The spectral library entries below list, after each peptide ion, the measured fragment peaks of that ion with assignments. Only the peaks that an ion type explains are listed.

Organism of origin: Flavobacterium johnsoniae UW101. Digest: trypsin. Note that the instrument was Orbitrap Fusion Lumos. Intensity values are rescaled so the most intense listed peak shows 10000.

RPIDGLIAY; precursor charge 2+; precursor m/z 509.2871
652.375 <10000> = b6
182.080 <7666> = y1
765.458 <7324> = b7
737.463 <6040> = a7
836.495 <3887> = b8
253.117 <3770> = y2
808.500 <2710> = a8
136.075 <2178> = immonium Y
624.380 <2092> = a6
482.270 <1603> = b4
539.292 <1533> = b5
185.128 <360> = internal IA
326.692 <233> = b6²⁺
157.133 <218> = internal IA-CO
635.350 <206> = b6-NH3
634.364 <180> = b6-H2O
748.434 <148> = b7-NH3
747.448 <146> = b7-H2O
465.244 <137> = b4-NH3
819.474 <125> = b8-NH3
367.244 <111> = b3
Estimated probability: 99%

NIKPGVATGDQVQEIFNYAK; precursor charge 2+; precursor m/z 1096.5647
200.138 <10000> = a2
642.322 <2876> = y5
1836.899 <2869> = y17
228.133 <2067> = b2
254.149 <2042> = internal PGV
495.254 <1790> = y4
381.212 <1633> = y3
218.149 <1553> = y2
1012.504 <1454> = y8
755.405 <1404> = y6
325.186 <1389> = internal PGVA
1411.677 <1227> = y12
884.446 <1190> = y7
1583.759 <1171> = y14
1512.723 <1116> = y13
262.117 <1071> = internal FN
1239.629 <1006> = y10
995.480 <878> = y8-NH3
382.243 <870> = internal KPGV
453.280 <836> = b4
1111.572 <800> = y9
1081.556 <719> = b11
425.180 <695> = internal FNY
258.107 <690> = internal QE
1180.622 <647> = b12
1222.605 <646> = y10-NH3
1819.880 <615> = y17-NH3
918.955 <613> = y17²⁺
226.154 <566> = internal KP
983.002 <551> = y18²⁺
478.228 <529> = y4-NH3
242.185 <511> = internal IK
609.369 <469> = b6
339.201 <467> = b3-NH3
426.233 <454> = internal PGVAT
1437.723 <419> = b14
349.149 <414> = internal NYA
Estimated probability: 99%